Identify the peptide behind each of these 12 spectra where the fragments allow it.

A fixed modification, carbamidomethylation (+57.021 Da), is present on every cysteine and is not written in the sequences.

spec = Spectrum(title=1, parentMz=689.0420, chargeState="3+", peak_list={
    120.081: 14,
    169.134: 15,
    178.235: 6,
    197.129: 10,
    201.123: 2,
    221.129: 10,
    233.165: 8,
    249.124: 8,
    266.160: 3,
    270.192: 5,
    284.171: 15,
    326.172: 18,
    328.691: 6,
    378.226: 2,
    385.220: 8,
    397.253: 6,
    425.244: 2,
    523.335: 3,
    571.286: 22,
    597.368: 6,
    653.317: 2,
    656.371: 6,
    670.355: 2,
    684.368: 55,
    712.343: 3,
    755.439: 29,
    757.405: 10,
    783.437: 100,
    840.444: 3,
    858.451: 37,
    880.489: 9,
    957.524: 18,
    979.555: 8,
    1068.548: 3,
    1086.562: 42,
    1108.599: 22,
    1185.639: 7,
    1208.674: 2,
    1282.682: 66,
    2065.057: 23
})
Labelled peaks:
y2 +HK	284.17
y3 +I	397.25
y5 +SL	597.37
y6 +C	757.41
y7 +T	858.45
y8 +V	957.52
y9 +E	1086.56
y10 +V	1185.64
y11 +P	1282.68
b2 +IR	270.19
b3 +N(deam)	385.22
b5 +GE	571.29
b6 +I	684.37
b7 +V	783.44
b8 +P	880.49
b9 +V	979.56
b10 +E	1108.60
y2-18	266.16
y7-18	840.44
y9-18	1068.55
a6	656.37
a7	755.44
internal VP-28	169.13
internal VP	197.13
internal VT	201.12
internal PVE	326.17
Possible sequences:
- IRN(deam)GEIVPVEVTCSLIHK 98%
PTMs: deamidation on N3
Cleavages seen: 13 of 17
From protein: UMP-CMP kinase (LOC113505327, A0A7E5WT56)
Residues the ladder does not order: I1-R2, G4-E5, S14-L15, H17-K18

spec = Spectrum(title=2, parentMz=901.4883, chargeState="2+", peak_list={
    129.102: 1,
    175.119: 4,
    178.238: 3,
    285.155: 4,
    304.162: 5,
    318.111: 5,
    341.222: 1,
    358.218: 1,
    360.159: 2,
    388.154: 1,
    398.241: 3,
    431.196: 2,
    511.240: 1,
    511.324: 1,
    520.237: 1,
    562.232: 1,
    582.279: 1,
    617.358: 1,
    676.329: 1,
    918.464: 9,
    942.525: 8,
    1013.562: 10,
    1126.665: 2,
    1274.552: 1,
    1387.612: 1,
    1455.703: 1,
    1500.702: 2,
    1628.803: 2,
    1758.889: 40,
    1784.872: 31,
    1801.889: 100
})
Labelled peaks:
y6	617.36
y9 +PLD	942.53
y10 +A	1013.56
b3 +MAD	318.11
b4 +L	431.20
b5 +M	562.23
y1-18	129.10
Possible sequences:
- MADLMLIAPLDANTLAK selected as M+1 90%
PTMs: none
Cleavages seen: 6 of 16
From protein: Phosphopantothenoylcysteine decarboxylase (LOC113501912, A0A7E5WF45)
Residues the ladder does not order: M1-D3, P9-D11, A12-K17

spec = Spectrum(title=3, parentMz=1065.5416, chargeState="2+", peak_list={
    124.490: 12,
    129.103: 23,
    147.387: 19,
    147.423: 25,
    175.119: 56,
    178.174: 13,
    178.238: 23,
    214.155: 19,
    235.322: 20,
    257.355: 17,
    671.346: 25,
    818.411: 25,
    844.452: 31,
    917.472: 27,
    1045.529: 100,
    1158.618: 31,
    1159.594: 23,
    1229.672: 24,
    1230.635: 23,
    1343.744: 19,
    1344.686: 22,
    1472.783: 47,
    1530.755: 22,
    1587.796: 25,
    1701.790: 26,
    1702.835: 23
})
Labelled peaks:
y1 +R	175.12
y7	818.41
y8 +V	917.47
y9 +Q	1045.53
y10 +I	1158.62
y11 +A	1229.67
y12 +N(deam)	1344.69
y14 +NE	1587.80
Possible sequences:
- KVTVDNEN(deam)AIQVSQEALDR 75%
- KVTVDNENAIQVSQEALDR selected as M+1 10%
The 1 Da shift has two readings: isotope or deamidation.

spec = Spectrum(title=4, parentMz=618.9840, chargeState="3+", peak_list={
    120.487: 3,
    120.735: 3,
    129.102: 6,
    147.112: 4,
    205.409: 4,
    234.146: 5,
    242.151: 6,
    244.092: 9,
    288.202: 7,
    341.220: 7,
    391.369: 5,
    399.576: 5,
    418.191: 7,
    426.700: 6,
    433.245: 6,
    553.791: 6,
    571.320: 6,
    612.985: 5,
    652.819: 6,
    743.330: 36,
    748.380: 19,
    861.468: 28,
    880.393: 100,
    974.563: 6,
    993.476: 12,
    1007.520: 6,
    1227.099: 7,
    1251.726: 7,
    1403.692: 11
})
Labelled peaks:
y1 +K	147.11
y2 +S	234.15
y4 +AQ	433.25
y7 +ESV	748.38
y8 +L	861.47
y9 +I	974.56
b6	743.33
b7 +H	880.39
b8 +I	993.48
b9^2 +L	553.79
y1-18	129.10
b11-18^2	652.82
b12-18	1403.69
prec-17^3	612.99
Possible sequences:
- QAREEEHILESVAQSK selected as M+1 90%
PTMs: none
Cleavages seen: 7 of 15
Residues the ladder does not order: Q1-E6, E10-V12, A13-Q14

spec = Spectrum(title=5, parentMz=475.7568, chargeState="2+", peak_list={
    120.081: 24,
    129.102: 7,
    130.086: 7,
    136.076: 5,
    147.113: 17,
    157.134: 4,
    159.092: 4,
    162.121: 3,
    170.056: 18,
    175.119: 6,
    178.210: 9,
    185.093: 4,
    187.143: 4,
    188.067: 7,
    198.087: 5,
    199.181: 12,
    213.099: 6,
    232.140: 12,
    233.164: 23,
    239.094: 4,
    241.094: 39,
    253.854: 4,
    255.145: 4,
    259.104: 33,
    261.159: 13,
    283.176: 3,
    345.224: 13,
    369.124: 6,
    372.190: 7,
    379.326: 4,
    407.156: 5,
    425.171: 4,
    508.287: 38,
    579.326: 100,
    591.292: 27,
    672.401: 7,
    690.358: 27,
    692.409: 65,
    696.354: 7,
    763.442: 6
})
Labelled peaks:
y1 +R	175.12
y2 +G	232.14
y3 +L	345.22
y4 +Y	508.29
y5 +A	579.33
y6 +L	692.41
y7 +A	763.44
b2 +(carb)-GS	188.07
b3 +A	259.10
b4 +L	372.19
b2-18	170.06
b3-18	241.09
immonium Y	136.08
Possible sequences:
- (carb)-GSALAYLGR 85%
PTMs: carbamylation on the N-terminus
Cleavages seen: 7 of 8
Residues the ladder does not order: G1-S2

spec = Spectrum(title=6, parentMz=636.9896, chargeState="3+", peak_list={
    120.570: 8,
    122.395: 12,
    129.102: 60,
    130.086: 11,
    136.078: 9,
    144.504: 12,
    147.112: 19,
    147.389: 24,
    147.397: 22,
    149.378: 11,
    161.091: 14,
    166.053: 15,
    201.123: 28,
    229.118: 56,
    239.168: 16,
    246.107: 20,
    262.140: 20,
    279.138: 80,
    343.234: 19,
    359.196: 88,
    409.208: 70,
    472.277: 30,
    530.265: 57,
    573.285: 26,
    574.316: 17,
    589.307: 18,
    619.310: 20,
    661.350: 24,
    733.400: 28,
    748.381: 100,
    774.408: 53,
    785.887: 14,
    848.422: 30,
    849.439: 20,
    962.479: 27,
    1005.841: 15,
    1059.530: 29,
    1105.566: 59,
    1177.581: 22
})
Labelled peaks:
y1 +K	147.11
y3 +PV	343.23
y6 +GSS	574.32
y7 +S	661.35
y8 +S	748.38
b11	1059.53
b11^2	530.27
y1-18	129.10
y1-17	130.09
Possible sequences:
- KLDSGIGEGTTTSSGSSPVK selected as M+1 90%
PTMs: none
Cleavages seen: 6 of 19
From protein: Uncharacterized protein LOC113504677 (LOC113504677, A0A7E5WQ69)
Residues the ladder does not order: K1-T11, G15-S17, P18-V19

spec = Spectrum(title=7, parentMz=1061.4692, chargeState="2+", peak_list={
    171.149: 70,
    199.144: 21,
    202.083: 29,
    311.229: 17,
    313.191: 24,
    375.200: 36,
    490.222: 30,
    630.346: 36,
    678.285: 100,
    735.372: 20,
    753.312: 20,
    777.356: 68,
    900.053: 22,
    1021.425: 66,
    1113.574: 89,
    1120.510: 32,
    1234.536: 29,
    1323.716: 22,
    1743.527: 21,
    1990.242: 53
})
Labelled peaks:
y4	375.20
y5 +D	490.22
y7 +GM	678.29
y8 +V	777.36
y10 +ED	1021.43
y11 +V	1120.51
y12 +N	1234.54
b2 +VV	199.14
b3 +N	313.19
a2	171.15
internal NS	202.08
Possible sequences:
- VVNSEGDWNVEDVGMDGNGK selected as M+1 90%
PTMs: none
Cleavages seen: 9 of 19
From protein: Myb-like protein W (LOC113493829, A0A7E5VHD0)
Residues the ladder does not order: S4-W8, E11-D12, G14-M15, G17-K20

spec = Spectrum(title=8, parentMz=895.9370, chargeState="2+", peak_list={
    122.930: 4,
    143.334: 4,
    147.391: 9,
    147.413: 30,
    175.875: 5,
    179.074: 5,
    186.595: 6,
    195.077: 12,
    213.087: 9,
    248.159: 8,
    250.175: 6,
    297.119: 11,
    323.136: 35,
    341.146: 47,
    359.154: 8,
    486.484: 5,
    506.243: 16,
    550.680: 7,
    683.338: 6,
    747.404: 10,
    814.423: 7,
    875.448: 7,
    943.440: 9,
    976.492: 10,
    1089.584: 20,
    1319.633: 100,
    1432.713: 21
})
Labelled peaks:
y2 +TK	248.16
y4 +EE	506.24
y7 +QQI	875.45
y8 +T	976.49
y9 +L	1089.58
y11 +N(deam)D	1319.63
y12 +I	1432.71
b3 +ETQ	359.15
b2-18	213.09
b3-18	341.15
Possible sequences:
- ETQIN(deam)DLTQQIEETK 90%
PTMs: deamidation on N5
Cleavages seen: 7 of 14
From protein: Protein lava lamp-like (LOC113508037, A0A7E5X0V2)
Residues the ladder does not order: E1-Q3, N5-D6, Q9-I11, T14-K15

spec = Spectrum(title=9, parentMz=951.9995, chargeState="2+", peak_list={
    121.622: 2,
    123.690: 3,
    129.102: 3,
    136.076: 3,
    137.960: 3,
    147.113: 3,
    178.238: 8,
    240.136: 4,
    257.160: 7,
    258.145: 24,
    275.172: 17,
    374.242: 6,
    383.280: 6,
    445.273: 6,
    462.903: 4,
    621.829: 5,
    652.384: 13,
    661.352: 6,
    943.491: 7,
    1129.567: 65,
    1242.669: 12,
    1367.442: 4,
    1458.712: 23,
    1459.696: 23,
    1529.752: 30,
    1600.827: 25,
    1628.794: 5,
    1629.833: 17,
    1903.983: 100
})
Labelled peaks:
y1 +K	147.11
y2 +Q	275.17
y3 +V	374.24
y4 +A	445.27
y6 +TD	661.35
b3 +LLR	383.28
b6 +PGN(deam)	652.38
b10	1129.57
b11 +I	1242.67
b11^2	621.83
b13 +TD	1458.71
b14 +A	1529.75
y1-18	129.10
y2-18	257.16
y2-17	258.15
prec-17^2	943.49
immonium Y	136.08
Possible sequences:
- LLRPGN(deam)ENYAITDAVQK 95%
PTMs: deamidation on N6
Cleavages seen: 8 of 16
From protein: Proliferation-associated protein 2G4 (LOC113500761, A0A7E5W9Y2)
Residues the ladder does not order: L1-R3, P4-N6, E7-A10, T12-D13

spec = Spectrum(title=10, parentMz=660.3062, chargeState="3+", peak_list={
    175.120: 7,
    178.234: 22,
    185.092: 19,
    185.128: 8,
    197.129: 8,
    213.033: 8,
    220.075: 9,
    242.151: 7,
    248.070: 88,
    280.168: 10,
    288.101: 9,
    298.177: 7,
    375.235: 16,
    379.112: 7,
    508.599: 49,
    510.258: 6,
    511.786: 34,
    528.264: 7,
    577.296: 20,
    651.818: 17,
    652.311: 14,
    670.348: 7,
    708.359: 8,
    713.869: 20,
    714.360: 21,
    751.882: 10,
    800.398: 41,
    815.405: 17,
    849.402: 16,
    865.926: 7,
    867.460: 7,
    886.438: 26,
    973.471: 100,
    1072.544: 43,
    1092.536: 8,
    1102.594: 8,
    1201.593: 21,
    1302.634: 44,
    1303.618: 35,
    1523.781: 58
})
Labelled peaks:
y1 +R	175.12
y3 +SL	375.24
y5 +SD	577.30
y6 +H	714.36
y7 +T	815.41
y8 +A	886.44
y9 +S	973.47
y10 +V	1072.54
y11 +E	1201.59
y12 +T	1302.63
y12^2	651.82
y13^2 +I	708.36
y14^2 +S	751.88
y15^2 +P	800.40
y16^2 +M	865.93
b2 +SC	248.07
b3 +M	379.11
y10-17^2	528.26
a2	220.08
internal PS	185.09
internal PSI-18	280.17
internal PSI	298.18
Possible sequences:
- SCMPSITEVSATHSDSLR selected as M+1 99%
PTMs: only the fixed ones
Cleavages seen: 14 of 17
From protein: Uncharacterized protein LOC113505626 isoform X1 (LOC113505626, A0A7E5WTR7)
Residues the ladder does not order: S1-C2, S14-D15, S16-L17

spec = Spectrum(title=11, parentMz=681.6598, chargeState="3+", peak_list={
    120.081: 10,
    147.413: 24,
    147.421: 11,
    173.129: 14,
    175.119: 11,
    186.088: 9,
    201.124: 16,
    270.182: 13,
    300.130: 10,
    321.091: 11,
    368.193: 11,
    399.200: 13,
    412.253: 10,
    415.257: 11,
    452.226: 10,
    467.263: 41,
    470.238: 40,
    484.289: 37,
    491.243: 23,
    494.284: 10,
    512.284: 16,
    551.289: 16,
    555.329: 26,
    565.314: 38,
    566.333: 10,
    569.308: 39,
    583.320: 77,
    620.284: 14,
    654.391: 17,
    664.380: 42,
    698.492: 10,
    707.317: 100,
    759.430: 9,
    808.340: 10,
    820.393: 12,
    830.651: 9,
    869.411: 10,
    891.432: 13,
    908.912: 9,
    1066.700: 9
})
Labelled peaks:
y1 +R	175.12
y4 +AMN	491.24
y5 +E	620.28
y6 +S	707.32
y7 +I	820.39
y8 +A	891.43
b2 +SL	201.12
b4 +IT	415.26
a2	173.13
immonium F	120.08
Possible sequences:
- SLITPEM(ox)FSEAISEAMNR selected as M+1 85%
PTMs: oxidation on M7
Cleavages seen: 8 of 17
From protein: Ubiquitin-like protein 7 (LOC113503372, A0A7E5WJV0)
Residues the ladder does not order: S1-L2, I3-T4, P5-E10, A15-N17

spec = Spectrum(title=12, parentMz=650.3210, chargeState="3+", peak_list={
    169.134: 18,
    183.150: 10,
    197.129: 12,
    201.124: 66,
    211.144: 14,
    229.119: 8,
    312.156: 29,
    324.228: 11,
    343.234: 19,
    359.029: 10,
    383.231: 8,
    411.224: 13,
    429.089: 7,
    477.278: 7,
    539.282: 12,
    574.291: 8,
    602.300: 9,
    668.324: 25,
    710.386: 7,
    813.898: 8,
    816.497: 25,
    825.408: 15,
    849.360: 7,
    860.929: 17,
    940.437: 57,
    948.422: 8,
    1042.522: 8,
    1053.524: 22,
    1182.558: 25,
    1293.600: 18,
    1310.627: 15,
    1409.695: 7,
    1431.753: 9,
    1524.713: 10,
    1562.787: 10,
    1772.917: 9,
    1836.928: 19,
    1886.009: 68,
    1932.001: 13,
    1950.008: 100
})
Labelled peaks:
y3 +PVK	343.23
y6 +TEH	710.39
y7 +D	825.41
y8 +N(deam)	940.44
y9 +I	1053.52
y10 +E	1182.56
y11 +Q	1310.63
y12 +V	1409.70
y13 +D	1524.71
y15^2 +PV	860.93
b2 +DI	229.12
y11-17	1293.60
a2	201.12
internal PVD	312.16
internal PVDV	411.22
internal PVDVQ	539.28
internal PVDVQE	668.32
Possible sequences:
- DIPVDVQEIN(deam)DTEHPVK 99%
PTMs: deamidation on N10
Cleavages seen: 10 of 16
From protein: Plexin domain-containing protein 2 (LOC113503654, A0A7E5WMB2)
Residues the ladder does not order: D1-I2, P3-V4, T12-H14, P15-K17

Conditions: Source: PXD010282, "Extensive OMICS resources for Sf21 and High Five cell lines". Species listed for the study: Spodoptera frugiperda and Trichoplusia ni. The protease used was trypsin. Fragment m/z values are singly charged equivalents where a charge could be assigned, and as recorded otherwise.